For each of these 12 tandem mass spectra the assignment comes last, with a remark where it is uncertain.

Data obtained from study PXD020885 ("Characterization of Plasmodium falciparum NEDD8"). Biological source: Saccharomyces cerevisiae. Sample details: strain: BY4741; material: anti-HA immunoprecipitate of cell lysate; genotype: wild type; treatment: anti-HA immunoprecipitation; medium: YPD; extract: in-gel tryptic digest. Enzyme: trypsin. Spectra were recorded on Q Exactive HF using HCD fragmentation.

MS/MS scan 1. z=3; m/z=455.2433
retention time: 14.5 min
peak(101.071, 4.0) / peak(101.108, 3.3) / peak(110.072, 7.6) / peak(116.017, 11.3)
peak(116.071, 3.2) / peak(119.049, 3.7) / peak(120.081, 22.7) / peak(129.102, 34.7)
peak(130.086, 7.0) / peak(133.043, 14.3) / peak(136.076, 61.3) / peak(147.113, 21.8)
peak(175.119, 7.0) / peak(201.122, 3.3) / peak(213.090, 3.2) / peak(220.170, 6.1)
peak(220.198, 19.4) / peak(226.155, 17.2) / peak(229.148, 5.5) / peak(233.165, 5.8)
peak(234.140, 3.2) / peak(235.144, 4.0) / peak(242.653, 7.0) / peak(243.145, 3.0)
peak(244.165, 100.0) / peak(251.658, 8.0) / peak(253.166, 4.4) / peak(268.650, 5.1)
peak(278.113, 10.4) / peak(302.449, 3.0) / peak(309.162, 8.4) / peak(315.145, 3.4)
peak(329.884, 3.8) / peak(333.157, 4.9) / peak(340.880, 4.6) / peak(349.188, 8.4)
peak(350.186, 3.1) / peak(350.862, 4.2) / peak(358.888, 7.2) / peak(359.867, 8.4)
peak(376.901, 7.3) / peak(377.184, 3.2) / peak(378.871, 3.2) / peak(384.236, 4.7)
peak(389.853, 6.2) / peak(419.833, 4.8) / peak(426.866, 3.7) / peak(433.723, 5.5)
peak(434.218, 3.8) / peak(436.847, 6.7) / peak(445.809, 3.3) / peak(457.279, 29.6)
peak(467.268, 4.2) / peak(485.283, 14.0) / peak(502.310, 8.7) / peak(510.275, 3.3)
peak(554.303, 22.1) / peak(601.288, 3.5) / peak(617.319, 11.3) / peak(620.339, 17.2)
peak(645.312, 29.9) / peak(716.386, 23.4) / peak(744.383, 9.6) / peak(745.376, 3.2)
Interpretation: IRNTC[+57.0215]VYGGVPK
ID confidence: almost certain, 99%
From protein: ATP-dependent RNA helicase DBP2 (DBP2, P24783)
Taxon: Saccharomyces cerevisiae
Stretches of unproven order: I1-N3, G8-V10
Interpreted peaks: 244.165 (y2) | 136.076 (immonium Y) | 129.102 (y1-H2O) | 645.312 (b5) | 457.279 (y5) | 716.386 (a6) | 147.113 (y1) | 226.155 (y2-H2O) | 620.339 (y6) | 133.043 (immonium C(cam)) | 485.283 (b4) | 617.319 (a5) | 278.113 (internal-YGG) | 744.383 (b6) | 130.086 (y1-NH3) | 384.236 (b3) | 253.166 (b2-NH3) | 467.268 (b4-H2O) | 101.108 (immonium K) | 377.184 (internal-VYGG) | 234.140 (b4-H2O++) | 243.145 (b4++)

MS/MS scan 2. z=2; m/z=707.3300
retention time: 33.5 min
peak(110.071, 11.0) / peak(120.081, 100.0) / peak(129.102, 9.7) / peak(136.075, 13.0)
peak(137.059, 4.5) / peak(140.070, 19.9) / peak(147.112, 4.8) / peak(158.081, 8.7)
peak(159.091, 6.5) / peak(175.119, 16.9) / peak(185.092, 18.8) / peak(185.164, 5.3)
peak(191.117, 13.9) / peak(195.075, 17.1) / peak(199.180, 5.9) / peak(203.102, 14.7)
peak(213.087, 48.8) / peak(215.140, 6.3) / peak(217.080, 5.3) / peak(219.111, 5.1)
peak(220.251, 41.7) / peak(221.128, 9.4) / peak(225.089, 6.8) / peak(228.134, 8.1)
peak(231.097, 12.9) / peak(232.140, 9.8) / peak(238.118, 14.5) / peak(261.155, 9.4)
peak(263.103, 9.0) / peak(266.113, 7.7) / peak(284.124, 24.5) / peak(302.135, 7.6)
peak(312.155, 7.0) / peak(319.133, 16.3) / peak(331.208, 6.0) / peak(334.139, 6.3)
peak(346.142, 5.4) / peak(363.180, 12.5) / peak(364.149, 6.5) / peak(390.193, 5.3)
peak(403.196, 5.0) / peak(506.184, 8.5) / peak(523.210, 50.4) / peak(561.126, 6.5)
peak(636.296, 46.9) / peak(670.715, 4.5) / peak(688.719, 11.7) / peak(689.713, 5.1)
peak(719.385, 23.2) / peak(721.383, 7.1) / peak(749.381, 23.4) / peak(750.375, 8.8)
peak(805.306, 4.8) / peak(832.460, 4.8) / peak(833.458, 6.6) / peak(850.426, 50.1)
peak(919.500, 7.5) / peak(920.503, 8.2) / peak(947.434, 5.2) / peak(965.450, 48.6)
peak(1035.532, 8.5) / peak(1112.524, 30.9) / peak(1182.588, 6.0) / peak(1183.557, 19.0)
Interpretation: ETAFDTLIC[+57.0215]MGR
ID confidence: almost certain, 99%
From protein: Ribosomal RNA-processing protein 12 (RRP12, Q12754)
Taxon: Saccharomyces cerevisiae
Stretches of unproven order: E1-T2
Interpreted peaks: 120.081 (immonium F) | 523.210 (y4) | 850.426 (y7) | 213.087 (b2-H2O) | 965.450 (y8) | 636.296 (y5) | 1112.524 (y9) | 284.124 (b3-H2O) | 749.381 (y6) | 1183.557 (y10) | 175.119 (y1) | 203.102 (a2) | 191.117 (internal-AF-CO) | 231.097 (b2) | 363.180 (y3) | 232.140 (y2) | 263.103 (internal-FD) | 506.184 (y4-NH3) | 302.135 (b3) | 364.149 (internal-FDT) | 215.140 (internal-TL) | 334.139 (internal-AFD) | 346.142 (internal-FDT-H2O) | 217.080 (internal-DT) | 947.434 (y8-H2O) | 219.111 (internal-AF)

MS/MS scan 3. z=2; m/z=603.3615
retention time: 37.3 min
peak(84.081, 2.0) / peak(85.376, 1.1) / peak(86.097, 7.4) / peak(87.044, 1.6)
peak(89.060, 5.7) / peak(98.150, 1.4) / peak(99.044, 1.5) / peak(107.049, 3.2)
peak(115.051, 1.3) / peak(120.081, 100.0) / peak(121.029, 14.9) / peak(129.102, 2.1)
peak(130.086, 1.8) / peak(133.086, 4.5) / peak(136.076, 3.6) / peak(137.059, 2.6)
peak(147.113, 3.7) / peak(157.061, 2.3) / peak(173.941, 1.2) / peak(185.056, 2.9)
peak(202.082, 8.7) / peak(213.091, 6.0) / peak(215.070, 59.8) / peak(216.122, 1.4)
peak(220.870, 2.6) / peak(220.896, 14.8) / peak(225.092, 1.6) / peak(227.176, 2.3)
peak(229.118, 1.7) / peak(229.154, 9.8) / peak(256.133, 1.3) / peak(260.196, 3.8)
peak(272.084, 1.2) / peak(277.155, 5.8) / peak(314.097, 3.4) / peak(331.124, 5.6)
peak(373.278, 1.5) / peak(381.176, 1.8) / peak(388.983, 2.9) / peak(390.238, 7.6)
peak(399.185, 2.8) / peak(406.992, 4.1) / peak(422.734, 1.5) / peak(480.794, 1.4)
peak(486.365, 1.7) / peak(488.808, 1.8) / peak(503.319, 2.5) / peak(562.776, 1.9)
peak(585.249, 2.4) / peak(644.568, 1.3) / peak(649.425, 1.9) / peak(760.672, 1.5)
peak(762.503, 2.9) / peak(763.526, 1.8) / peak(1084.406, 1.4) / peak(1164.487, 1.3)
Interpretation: SNEILYLILK
ID confidence: highly likely, 90%
From protein: Importin beta SMX1 (SXM1, Q04175)
Taxon: Saccharomyces cerevisiae
Stretches of unproven order: S1-N2
Interpreted peaks: 202.082 (b2) | 86.097 (immonium L/I) | 331.124 (b3) | 260.196 (y2) | 147.113 (y1) | 136.076 (immonium Y) | 314.097 (b3-NH3) | 762.503 (y6) | 185.056 (b2-NH3) | 129.102 (y1-H2O) | 84.081 (immonium K-NH3) | 649.425 (y5) | 130.086 (y1-NH3) | 486.365 (y4) | 373.278 (y3)

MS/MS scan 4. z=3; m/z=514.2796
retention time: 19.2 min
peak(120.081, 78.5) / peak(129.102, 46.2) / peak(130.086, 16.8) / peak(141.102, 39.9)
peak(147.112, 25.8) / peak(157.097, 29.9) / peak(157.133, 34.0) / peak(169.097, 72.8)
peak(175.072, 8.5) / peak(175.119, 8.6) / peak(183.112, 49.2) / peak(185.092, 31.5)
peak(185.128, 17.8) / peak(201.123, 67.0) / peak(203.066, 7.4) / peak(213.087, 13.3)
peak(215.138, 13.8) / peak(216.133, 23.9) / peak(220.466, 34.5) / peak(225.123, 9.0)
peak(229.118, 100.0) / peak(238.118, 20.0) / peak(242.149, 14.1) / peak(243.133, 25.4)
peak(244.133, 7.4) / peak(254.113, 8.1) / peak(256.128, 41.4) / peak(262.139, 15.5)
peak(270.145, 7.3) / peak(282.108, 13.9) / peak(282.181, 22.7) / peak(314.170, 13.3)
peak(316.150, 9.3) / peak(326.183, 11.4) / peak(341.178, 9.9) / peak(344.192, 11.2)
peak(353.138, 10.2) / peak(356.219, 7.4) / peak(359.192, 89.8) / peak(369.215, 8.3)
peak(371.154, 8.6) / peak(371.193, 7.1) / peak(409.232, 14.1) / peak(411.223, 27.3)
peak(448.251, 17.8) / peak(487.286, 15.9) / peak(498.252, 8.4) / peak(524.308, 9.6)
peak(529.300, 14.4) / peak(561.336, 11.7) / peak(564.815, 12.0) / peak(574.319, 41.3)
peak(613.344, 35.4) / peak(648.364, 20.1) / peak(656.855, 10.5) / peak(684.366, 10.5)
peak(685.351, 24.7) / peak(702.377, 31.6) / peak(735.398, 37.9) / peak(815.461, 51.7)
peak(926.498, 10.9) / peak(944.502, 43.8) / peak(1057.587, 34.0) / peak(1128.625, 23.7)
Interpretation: LDSPALELQSKPDK
ID confidence: almost certain, 99%
From protein: Protein PSP2 (PSP2, P50109)
Taxon: Saccharomyces cerevisiae
Stretches of unproven order: L1-D2
Interpreted peaks: 229.118 (b2) | 359.192 (y3) | 169.097 (internal-PA) | 201.123 (a2) | 815.461 (y7) | 129.102 (y1-H2O) | 944.502 (y8) | 256.128 (internal-SPA) | 574.319 (y5) | 141.102 (internal-PA-CO) | 613.344 (y11++) | 157.133 (internal-AL-CO) | 1057.587 (y9) | 702.377 (y6) | 185.092 (internal-SP) | 157.097 (internal-SP-CO) | 411.223 (internal-PALE) | 147.112 (y1) | 243.133 (internal-LE) | 685.351 (y6-NH3) | 216.133 (internal-SK) | 1128.625 (y10) | 282.181 (internal-PAL) | 238.118 (internal-SPA-H2O) | 185.128 (internal-AL) | 130.086 (y1-NH3) | 487.286 (y4) | 262.139 (y2) | 529.300 (y9++) | 242.149 (internal-LQ) | 409.232 (y11+++) | 215.138 (internal-LE-CO) | 314.170 (internal-ALE) | 213.087 (internal-PD) | 564.815 (y10++) | 326.183 (internal-QSK-H2O) | 344.192 (internal-QSK) | 926.498 (y8-H2O) | 684.366 (y6-H2O) | 656.855 (y12++) | 341.178 (y3-H2O) | 524.308 (internal-PALEL) | 316.150 (b3) | 225.123 (internal-LE-H2O) | 371.154 (internal-DSPA) | 175.072 (internal-DS-CO) | 369.215 (internal-SPAL) | 203.066 (internal-DS) | 356.219 (internal-LEL) | 371.193 (internal-ELQ)

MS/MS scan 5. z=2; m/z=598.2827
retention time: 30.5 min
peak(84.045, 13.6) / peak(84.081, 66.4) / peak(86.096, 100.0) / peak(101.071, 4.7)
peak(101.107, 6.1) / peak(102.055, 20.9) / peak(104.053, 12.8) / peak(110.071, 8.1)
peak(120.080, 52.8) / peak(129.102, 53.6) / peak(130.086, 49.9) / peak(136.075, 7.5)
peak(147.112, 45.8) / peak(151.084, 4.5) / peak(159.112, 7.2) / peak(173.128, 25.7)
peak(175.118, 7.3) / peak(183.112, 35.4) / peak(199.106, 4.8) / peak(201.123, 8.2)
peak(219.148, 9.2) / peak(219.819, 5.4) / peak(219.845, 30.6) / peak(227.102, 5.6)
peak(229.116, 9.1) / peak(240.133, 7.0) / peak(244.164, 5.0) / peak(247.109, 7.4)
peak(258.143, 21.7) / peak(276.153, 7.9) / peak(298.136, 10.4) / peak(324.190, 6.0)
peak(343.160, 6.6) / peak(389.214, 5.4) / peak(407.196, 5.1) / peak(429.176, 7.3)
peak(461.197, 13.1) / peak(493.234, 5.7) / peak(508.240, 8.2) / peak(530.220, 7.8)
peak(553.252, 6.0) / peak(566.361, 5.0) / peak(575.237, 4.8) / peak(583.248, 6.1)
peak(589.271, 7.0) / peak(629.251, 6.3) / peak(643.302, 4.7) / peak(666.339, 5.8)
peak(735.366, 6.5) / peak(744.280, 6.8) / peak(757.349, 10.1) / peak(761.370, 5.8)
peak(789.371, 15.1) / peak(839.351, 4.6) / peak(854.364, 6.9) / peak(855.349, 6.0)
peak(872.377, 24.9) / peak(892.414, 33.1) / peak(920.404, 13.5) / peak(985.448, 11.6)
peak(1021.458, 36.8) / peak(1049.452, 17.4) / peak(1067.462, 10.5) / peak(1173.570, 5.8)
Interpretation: KHHEQEMEK
ID confidence: highly likely, 95%
Stretches of unproven order: H2-E6
Interpreted peaks: 84.081 (immonium K-NH3) | 129.102 (y1-H2O) | 130.086 (y1-NH3) | 147.112 (y1) | 1021.458 (a8) | 892.414 (a7) | 258.143 (y2-H2O) | 102.055 (immonium E) | 1049.452 (b8) | 789.371 (b6) | 84.045 (immonium E-H2O) | 920.404 (b7) | 104.053 (immonium M) | 1067.462 (y8) | 110.071 (immonium H) | 276.153 (y2) | 589.271 (precursor-H2O++) | 101.107 (a1) | 761.370 (a6) | 407.196 (y3) | 101.071 (immonium Q) | 643.302 (b5-NH3)

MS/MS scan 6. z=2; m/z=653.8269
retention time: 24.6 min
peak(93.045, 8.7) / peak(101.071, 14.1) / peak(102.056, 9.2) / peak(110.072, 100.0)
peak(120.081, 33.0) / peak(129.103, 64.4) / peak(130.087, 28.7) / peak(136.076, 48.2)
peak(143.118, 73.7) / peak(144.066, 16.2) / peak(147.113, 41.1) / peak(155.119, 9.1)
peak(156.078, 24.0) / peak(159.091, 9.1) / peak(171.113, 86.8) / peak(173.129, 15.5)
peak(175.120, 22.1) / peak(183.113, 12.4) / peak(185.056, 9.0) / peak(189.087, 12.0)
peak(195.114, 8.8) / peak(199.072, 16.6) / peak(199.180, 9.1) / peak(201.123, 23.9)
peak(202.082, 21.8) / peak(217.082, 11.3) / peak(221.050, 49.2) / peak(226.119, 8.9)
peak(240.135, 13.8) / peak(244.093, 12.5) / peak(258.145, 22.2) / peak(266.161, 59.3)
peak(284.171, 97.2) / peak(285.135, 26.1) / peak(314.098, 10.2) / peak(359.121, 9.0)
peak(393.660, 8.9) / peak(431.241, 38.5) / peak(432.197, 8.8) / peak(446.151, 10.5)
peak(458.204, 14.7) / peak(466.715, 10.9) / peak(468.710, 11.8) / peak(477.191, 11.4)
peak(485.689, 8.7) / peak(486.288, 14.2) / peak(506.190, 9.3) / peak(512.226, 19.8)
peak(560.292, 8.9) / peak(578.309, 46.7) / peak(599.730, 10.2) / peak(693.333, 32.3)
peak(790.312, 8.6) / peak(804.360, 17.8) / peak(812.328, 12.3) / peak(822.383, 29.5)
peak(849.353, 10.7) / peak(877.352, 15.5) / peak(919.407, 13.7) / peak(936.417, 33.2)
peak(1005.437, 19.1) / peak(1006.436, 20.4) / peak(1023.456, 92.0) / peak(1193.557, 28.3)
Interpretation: LGLSNEDFFHK
ID confidence: almost certain, 99%
From protein: Phosphatidylinositol-3-phosphatase SAC1 (SAC1, P32368)
Taxon: Saccharomyces cerevisiae
Stretches of unproven order: none
Interpreted peaks: 110.072 (immonium H) | 284.171 (y2) | 1023.456 (y8) | 171.113 (b2) | 143.118 (a2) | 129.103 (y1-H2O) | 266.161 (y2-H2O) | 578.309 (y4) | 147.113 (y1) | 431.241 (y3) | 936.417 (y7) | 120.081 (immonium F) | 693.333 (y5) | 822.383 (y6) | 130.087 (y1-NH3) | 1193.557 (y10) | 285.135 (internal-FH) | 201.123 (internal-LS) | 258.145 (internal-GLS) | 202.082 (internal-SN) | 1006.436 (b9-NH3) | 512.226 (y8++) | 1005.437 (y8-H2O) | 804.360 (y6-H2O) | 173.129 (internal-LS-CO) | 240.135 (internal-GLS-H2O) | 919.407 (y7-NH3) | 244.093 (internal-NE) | 183.113 (internal-LS-H2O) | 468.710 (y7++) | 446.151 (internal-SNED) | 506.190 (internal-NEDF) | 102.056 (immonium E) | 359.121 (internal-NED)

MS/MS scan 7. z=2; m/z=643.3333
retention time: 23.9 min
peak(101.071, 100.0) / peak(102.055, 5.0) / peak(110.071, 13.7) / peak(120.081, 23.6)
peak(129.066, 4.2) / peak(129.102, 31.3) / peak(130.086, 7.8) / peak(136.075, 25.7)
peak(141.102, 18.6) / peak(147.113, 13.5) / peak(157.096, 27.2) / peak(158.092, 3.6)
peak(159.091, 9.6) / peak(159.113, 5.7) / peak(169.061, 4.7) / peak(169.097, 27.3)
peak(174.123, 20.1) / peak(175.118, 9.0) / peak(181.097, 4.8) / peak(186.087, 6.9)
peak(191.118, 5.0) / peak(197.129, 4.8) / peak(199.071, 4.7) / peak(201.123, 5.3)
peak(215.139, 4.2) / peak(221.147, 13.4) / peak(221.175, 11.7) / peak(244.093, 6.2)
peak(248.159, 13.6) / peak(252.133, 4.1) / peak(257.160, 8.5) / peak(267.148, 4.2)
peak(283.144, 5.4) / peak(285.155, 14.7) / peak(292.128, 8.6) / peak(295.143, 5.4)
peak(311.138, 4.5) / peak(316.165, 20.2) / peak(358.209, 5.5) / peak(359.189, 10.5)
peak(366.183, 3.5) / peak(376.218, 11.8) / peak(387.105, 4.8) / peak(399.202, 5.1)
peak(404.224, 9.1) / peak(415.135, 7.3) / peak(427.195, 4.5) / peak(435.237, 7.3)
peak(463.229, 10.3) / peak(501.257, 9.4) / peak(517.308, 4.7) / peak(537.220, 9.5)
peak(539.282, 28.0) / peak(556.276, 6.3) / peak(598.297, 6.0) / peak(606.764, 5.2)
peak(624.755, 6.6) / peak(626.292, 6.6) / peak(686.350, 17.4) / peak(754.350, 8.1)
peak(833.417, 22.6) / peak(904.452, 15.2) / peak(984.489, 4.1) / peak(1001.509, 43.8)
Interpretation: VGQPAFFYQTK
ID confidence: almost certain, 99%
From protein: Very-long-chain (3R)-3-hydroxyacyl-CoA dehydratase PHS1 (PHS1, P40857)
Taxon: Saccharomyces cerevisiae
Stretches of unproven order: V1-G2
Interpreted peaks: 101.071 (immonium Q) | 1001.509 (y8) | 129.102 (a2) | 539.282 (y4) | 169.097 (internal-PA) | 157.096 (b2) | 136.075 (immonium Y) | 120.081 (immonium F) | 833.417 (y6) | 316.165 (internal-PAF) | 141.102 (internal-PA-CO) | 686.350 (y5) | 904.452 (y7) | 285.155 (b3) | 248.159 (y2) | 147.113 (y1) | 376.218 (y3) | 359.189 (y3-NH3) | 463.229 (internal-PAFF) | 501.257 (y8++) | 292.128 (internal-YQ) | 257.160 (a3) | 754.350 (internal-PAFFYQ) | 130.086 (y1-NH3) | 435.237 (b5-H2O) | 186.087 (internal-GQ) | 626.292 (internal-PAFFY) | 556.276 (y9-H2O++) | 358.209 (y3-H2O) | 295.143 (internal-FF) | 283.144 (internal-FY-CO) | 311.138 (internal-FY) | 267.148 (b3-H2O) | 984.489 (y8-NH3) | 158.092 (internal-GQ-CO) | 366.183 (internal-AFF)

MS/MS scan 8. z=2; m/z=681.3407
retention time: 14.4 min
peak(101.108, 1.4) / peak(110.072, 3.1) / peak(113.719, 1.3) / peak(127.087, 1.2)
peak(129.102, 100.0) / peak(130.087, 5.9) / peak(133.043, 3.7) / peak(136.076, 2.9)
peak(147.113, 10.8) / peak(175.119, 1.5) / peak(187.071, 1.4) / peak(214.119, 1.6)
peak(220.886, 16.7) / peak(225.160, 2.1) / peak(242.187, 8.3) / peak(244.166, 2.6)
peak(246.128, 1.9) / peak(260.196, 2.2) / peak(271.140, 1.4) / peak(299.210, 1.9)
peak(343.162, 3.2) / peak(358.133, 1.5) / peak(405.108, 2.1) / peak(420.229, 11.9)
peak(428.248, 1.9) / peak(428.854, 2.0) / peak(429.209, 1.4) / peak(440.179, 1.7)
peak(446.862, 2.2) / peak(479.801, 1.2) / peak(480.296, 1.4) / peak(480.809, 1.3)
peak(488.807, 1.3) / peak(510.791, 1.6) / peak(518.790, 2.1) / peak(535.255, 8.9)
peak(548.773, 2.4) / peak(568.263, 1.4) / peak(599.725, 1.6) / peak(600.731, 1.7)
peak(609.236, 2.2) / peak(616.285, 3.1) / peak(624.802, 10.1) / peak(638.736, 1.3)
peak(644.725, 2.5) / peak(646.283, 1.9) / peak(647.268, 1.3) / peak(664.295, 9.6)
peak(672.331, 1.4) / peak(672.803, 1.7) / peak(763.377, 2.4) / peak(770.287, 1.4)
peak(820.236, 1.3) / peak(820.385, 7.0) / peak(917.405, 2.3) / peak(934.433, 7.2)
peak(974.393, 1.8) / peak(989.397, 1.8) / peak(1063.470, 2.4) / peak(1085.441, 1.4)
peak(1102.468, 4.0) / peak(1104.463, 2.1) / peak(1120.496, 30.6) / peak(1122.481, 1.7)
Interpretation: LKGENGVEDC[+57.0215]LK
ID confidence: almost certain, 99%
From protein: Isoleucine--tRNA ligase, cytoplasmic (ILS1, P09436)
Taxon: Saccharomyces cerevisiae
Stretches of unproven order: none
Interpreted peaks: 129.102 (y1-H2O) | 1120.496 (y10) | 420.229 (y3) | 147.113 (y1) | 624.802 (y11++) | 664.295 (y5) | 535.255 (y4) | 242.187 (b2) | 934.433 (y8) | 820.385 (y7) | 130.087 (y1-NH3) | 1102.468 (b10) | 133.043 (immonium C(cam)) | 616.285 (y11-NH3++) | 763.377 (y6) | 1063.470 (y9) | 917.405 (y8-NH3) | 260.196 (y2) | 225.160 (b2-NH3) | 405.108 (internal-EDC[+57.0215]) | 428.248 (b4) | 299.210 (b3) | 646.283 (y5-H2O) | 358.133 (internal-GENG) | 271.140 (internal-NGV) | 429.209 (internal-KGEN) | 101.108 (immonium K) | 672.331 (precursor-H2O++) | 1085.441 (b10-NH3) | 187.071 (internal-GE) | 647.268 (y5-NH3)

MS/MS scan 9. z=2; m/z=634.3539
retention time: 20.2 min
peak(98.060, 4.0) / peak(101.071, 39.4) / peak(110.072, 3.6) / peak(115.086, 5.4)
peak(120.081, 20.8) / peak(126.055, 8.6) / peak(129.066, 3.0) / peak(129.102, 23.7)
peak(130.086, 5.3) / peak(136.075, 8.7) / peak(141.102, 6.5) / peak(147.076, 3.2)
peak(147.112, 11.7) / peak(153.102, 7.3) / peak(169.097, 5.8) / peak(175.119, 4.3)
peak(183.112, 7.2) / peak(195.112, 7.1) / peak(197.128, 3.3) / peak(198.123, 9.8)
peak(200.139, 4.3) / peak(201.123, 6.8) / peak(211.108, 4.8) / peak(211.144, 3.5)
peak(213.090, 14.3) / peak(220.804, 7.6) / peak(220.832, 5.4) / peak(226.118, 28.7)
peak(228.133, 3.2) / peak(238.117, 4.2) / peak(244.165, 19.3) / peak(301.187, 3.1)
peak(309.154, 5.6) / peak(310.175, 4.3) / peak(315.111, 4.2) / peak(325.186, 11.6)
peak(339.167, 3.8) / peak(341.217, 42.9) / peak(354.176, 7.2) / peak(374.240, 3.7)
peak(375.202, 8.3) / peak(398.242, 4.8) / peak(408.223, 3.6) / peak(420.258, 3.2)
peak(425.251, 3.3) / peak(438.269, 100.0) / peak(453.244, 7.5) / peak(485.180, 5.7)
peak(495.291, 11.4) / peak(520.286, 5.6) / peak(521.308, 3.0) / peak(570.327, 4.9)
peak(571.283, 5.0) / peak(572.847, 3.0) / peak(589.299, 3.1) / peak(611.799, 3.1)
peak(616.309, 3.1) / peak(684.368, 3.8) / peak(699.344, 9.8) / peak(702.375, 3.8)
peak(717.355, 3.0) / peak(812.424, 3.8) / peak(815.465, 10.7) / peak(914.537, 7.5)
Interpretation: unassigned

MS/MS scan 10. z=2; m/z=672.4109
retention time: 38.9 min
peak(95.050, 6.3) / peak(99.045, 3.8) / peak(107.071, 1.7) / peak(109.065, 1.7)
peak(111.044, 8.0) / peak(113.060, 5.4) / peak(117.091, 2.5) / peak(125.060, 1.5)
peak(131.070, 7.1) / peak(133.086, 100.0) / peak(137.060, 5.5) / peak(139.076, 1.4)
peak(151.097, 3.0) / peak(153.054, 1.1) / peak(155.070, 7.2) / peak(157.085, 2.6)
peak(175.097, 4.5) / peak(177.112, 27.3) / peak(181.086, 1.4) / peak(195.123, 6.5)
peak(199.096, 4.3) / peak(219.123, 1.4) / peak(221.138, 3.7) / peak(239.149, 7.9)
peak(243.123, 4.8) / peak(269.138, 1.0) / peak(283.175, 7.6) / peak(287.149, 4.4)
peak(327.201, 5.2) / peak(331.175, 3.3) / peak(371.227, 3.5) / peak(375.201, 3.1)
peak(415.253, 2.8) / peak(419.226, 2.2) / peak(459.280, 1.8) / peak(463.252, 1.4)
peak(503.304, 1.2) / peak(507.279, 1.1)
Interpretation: no confident match

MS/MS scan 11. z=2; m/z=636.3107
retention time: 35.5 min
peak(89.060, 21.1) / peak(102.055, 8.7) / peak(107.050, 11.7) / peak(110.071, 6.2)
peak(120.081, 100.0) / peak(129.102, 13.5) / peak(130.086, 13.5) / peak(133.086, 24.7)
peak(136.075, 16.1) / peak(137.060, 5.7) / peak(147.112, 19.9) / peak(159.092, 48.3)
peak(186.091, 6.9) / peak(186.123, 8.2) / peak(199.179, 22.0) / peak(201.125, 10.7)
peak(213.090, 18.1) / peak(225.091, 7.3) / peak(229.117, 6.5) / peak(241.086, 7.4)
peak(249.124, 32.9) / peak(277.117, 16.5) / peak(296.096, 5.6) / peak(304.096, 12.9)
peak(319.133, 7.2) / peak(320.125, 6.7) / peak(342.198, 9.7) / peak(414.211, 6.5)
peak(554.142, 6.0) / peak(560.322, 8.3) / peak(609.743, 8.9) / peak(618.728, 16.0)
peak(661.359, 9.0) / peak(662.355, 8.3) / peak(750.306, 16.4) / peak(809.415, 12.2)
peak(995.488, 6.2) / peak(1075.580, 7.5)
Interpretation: FEWFDGMLVK
ID confidence: highly likely, 85%
Other possibilities: something unlisted - less likely, 15%
From protein: Midasin (MDN1, Q12019)
Taxon: Saccharomyces cerevisiae
Stretches of unproven order: F1-E2, D5-V9
Interpreted peaks: 120.081 (immonium F) | 159.092 (immonium W) | 249.124 (a2) | 147.112 (y1) | 277.117 (b2) | 129.102 (y1-H2O) | 130.086 (y1-NH3) | 304.096 (internal-DGM) | 809.415 (y7) | 102.055 (immonium E) | 662.355 (y6) | 320.125 (internal-FDG) | 995.488 (y8)

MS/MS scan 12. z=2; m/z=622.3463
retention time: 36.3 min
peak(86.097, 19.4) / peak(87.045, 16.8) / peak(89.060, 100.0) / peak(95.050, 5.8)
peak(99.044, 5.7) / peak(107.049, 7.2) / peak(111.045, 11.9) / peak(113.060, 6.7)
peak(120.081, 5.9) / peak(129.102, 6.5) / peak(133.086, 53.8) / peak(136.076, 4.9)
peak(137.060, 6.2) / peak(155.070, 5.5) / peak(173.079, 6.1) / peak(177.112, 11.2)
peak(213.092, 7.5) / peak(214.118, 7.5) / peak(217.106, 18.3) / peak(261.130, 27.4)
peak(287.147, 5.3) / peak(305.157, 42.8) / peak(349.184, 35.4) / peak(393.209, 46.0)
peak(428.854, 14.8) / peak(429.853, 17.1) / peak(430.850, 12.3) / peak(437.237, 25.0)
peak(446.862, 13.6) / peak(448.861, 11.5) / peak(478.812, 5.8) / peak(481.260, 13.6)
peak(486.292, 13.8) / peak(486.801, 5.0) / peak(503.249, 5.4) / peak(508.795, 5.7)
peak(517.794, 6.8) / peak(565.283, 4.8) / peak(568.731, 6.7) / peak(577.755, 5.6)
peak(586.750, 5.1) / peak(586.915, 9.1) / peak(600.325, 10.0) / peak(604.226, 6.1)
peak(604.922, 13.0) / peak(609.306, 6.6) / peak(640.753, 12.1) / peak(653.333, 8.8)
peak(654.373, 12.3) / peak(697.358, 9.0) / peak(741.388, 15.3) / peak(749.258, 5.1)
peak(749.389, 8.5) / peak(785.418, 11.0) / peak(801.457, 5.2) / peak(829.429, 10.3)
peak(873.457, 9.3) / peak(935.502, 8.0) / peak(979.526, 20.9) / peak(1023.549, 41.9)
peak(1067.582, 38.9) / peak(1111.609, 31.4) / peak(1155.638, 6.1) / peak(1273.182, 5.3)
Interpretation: no peptide assigned